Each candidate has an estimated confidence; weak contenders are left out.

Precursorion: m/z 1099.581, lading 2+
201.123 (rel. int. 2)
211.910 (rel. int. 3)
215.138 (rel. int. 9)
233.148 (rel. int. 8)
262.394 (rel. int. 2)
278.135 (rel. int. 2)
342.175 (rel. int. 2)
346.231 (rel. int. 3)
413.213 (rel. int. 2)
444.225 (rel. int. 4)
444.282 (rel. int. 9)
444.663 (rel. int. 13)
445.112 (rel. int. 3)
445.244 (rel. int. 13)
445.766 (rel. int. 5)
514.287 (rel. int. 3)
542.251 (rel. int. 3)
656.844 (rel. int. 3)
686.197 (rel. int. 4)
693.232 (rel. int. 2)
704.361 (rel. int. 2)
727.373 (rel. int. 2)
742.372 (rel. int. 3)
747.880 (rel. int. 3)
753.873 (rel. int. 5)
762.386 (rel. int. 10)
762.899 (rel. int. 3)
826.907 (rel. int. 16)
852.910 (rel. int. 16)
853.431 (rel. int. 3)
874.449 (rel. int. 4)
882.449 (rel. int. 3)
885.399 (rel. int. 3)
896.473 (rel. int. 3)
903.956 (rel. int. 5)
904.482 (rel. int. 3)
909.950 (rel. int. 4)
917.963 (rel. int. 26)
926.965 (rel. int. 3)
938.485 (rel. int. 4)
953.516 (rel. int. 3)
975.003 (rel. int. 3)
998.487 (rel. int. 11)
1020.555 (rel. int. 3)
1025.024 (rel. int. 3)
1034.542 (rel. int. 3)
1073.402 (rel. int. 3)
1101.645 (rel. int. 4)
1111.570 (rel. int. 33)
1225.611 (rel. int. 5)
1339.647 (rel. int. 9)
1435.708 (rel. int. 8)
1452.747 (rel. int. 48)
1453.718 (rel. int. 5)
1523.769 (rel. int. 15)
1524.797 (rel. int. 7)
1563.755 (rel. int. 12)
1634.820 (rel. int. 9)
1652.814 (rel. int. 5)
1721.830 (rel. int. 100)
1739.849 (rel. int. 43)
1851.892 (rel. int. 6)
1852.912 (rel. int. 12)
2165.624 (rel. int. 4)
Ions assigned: 201.123 [int SI] | 215.138 [y2-H2O] | 233.148 [y2] | 342.175 [int INN] | 346.231 [y3] | 413.213 [int NNLA] | 753.873 [b14-NH3²⁺] | 762.386 [b14²⁺] | 826.907 [b15²⁺] | 885.399 [b8] | 917.963 [b17-H2O²⁺] | 926.965 [b17²⁺] | 975.003 [b18-NH3²⁺] | 998.487 [b9] | 1020.555 [y18²⁺] | 1025.024 [b19-H2O²⁺] | 1111.570 [b10] | 1225.611 [b11] | 1339.647 [b12] | 1435.708 [b13-NH3] | 1452.747 [b13] | 1523.769 [b14] | 1634.820 [b15-H2O] | 1652.814 [b15] | 1721.830 [b16-H2O] | 1739.849 [b16] | 1852.912 [b17]
Best candidate: SAPESREQLINNLAESIITL
Confidence: 0.90
Theoretical neutral mass: 2197.1590 Da | Share of listed intensity explained: 70% | Backbone bonds with an ion: 12 of 19 | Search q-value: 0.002 | Source protein: Neuropeptide-like protein nlp-8 (nlp-8, Q93409) | Protein positions: 132-151 | Observed mass: 2197.147 Da

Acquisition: Sample organism: Caenorhabditis elegans. The sample: material: whole worms (adult hermaphrodites); time: day 2 of adulthood; medium: liquid culture with E. coli OP50; extract: methanol/water/acetic acid peptide extract, delipidated, size-excluded, C18 desalted. A protease was not used on the sample before the peptides were measured. Instrument used: Q Exactive.